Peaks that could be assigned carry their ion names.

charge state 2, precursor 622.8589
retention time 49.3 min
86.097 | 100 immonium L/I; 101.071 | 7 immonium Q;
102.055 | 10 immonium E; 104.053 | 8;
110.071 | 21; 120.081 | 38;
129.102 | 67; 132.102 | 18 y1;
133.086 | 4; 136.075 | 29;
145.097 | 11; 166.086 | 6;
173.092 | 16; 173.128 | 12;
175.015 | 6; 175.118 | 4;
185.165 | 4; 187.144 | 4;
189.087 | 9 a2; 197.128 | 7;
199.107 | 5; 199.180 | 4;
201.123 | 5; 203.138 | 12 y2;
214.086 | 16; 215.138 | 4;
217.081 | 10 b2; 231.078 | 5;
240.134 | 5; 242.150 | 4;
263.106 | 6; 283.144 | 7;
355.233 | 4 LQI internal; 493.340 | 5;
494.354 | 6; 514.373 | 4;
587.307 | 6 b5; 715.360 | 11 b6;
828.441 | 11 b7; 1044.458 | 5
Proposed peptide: SEEKLQILTAL [secure]
Chemical formula: C55H97N13O19
Bond coverage: 6 of 10
From protein: Tyrosine-protein kinase BAZ1B (BAZ1B, Q9UIG0)
Location: 742-752
Organism: Homo sapiens
Measured neutral mass: 1243.703 Da

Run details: Species sampled: Homo sapiens. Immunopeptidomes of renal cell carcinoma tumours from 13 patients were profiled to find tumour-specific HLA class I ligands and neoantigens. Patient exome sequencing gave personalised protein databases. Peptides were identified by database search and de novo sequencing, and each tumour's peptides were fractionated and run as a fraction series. Sample details: material: kidney tumour tissue; clinical group: renal cell carcinoma; extract: HLA class I immunopeptides (W6/32 immunoprecipitation); fraction: 7. Enzyme: none (no digestion step). Data acquired on Q Exactive HF.